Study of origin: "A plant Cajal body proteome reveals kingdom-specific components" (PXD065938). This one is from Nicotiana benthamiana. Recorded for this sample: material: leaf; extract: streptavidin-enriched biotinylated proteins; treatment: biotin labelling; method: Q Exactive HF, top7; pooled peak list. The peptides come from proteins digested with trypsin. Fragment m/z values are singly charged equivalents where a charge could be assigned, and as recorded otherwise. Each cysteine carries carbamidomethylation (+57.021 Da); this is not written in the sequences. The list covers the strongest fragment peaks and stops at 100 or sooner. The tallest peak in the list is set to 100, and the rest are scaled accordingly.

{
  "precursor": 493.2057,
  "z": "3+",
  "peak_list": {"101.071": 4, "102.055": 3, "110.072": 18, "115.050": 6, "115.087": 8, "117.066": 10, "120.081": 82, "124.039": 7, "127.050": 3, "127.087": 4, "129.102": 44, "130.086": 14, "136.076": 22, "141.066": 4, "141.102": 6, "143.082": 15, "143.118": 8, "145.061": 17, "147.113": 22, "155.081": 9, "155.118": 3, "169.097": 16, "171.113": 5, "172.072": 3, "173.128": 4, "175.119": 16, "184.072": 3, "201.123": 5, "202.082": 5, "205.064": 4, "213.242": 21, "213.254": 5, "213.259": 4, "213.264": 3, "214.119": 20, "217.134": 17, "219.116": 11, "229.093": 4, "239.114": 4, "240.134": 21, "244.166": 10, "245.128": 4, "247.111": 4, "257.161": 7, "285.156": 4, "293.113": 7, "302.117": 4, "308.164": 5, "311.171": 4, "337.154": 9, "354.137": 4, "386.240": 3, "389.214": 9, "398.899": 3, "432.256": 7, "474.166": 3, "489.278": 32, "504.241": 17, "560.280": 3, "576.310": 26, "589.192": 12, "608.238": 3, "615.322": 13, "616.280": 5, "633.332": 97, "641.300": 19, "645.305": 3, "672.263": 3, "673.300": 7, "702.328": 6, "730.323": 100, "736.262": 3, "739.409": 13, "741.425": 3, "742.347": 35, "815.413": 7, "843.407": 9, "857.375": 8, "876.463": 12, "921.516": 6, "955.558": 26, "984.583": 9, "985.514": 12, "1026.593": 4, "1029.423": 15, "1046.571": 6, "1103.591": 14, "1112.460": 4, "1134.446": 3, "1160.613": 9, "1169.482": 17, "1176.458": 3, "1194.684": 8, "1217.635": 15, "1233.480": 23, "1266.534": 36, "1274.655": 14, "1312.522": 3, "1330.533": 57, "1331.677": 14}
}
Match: FPGM(ox)GDDTHDNQK (prob. 99%)
Modifications: oxidation on M4 | Molecular formula: C60H88N18O24S | Calculated mass: 1476.5940 Da | Matched intensity: 38% | Bonds covered: 10 of 12 | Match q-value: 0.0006 | Measured neutral mass: 1476.595 Da | Order not fixed by the main ion series: G5-D6, N11-Q12
Fragment assignments:
immonium F 120.081
y12 1330.533
y1-H2O 129.102
y12-CH4SO 1266.534
y6 742.347
y11 1233.480
y1 147.113
y5 641.300
immonium H 110.072
y4 504.241
a2 217.134
y11-CH4SO 1169.482
y9 1029.423
y1-NH3 130.086
int. PGM(ox)GDD 589.192
y3 389.214
y7 857.375
y2-H2O 257.161
immonium Q 101.071
b2 245.128
y10-CH4SO 1112.460
int. PGM(ox) 302.117
y10 1176.458
b7-CH4SO 672.263
b7 736.262
int. PGM(ox)GD 474.166
y12-H2O 1312.522
y11-H2O²⁺ 608.238